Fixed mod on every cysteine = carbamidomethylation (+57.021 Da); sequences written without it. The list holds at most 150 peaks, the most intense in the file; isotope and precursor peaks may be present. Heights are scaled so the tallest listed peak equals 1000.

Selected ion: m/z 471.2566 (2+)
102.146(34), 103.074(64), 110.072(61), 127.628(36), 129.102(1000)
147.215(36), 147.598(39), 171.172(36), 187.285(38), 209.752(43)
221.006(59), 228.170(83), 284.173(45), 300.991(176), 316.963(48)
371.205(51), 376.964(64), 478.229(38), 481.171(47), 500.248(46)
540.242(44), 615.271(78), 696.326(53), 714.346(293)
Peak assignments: imm. H (110.072); y1-H2O (129.102); b2 (228.170); y2 (284.173); y3 (371.205); y4 (500.248); y5 (615.271); y6-H2O (696.326); y6 (714.346)
Rank 1: VKVDESHK
Match probability: 99%
Formula: C40H68N12O14
Monoisotopic mass: 940.4978 Da
Error: +0.9 ppm
Bonds covered: 5 of 7
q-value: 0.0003
Protein match: Kinectin (KTN1, Q86UP2)
Residues: 1166-1173
Observed mass: 940.499 Da
Residues the ladder does not order: V1-K2, H7-K8

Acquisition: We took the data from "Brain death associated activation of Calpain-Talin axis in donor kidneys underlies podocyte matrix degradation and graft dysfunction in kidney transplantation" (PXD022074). The origin of the sample is Homo sapiens. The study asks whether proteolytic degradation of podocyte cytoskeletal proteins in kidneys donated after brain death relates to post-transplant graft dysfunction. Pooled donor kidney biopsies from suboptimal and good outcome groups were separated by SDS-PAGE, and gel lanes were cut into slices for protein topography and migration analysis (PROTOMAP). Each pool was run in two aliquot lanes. Sample details: run type: fraction series; material: kidney cortex biopsy, pooled; fraction: gel slice 08. Enzyme: trypsin. Instrument = Q Exactive HF.